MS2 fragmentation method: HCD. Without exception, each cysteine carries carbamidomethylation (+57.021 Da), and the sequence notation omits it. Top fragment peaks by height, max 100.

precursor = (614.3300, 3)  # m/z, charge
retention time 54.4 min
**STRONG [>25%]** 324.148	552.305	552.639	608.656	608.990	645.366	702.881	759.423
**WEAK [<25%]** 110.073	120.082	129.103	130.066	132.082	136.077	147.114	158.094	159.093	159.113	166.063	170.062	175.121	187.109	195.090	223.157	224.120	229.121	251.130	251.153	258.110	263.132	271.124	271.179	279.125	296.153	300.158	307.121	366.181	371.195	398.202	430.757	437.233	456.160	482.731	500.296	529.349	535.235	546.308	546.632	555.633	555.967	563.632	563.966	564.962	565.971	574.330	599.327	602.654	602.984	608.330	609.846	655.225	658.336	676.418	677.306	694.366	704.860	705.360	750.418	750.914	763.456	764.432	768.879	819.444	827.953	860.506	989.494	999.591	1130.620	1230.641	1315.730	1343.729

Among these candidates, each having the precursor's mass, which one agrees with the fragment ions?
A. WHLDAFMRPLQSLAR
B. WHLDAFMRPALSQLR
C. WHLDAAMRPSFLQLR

(C)

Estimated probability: 99%
Marked peaks: y(1) (175.121), y(4) (529.349), y(5) (676.418), y(6) (763.456), y(7) (860.506), y(7)++ (430.757), y(9)++ (574.330), y(10)++ (609.846), y(11)++ (645.366), y(12)++ (702.881), y(13)++ (759.423), y(14)++ (827.953), y(14)+++ (552.305), b(2) (324.148), b(3) (437.233), y(1)-NH3 (158.094), y(2)-NH3 (271.179), y(8)-NH3++ (500.296), y(9)-NH3 (1130.620), y(12)-NH3++ (694.366), y(13)-H2O++ (750.418), y(13)-NH3++ (750.914), y(14)-NH3++ (819.444), b(8)-NH3++ (482.731), b(13)-NH3++ (768.879), a(2) (296.153), precursor-H2O+++ (608.330), precursor-NH3+++ (608.656), internal HL-CO (223.157), internal LD (229.121), internal HL (251.153), internal DAA (258.110), internal LDA (300.158), internal HLD (366.181), internal LDAA (371.195), Imm-H (110.073), Imm-F (120.082), Imm-W (159.093), y(14)+++ isotope (552.639), precursor-NH3+++ isotope (608.990)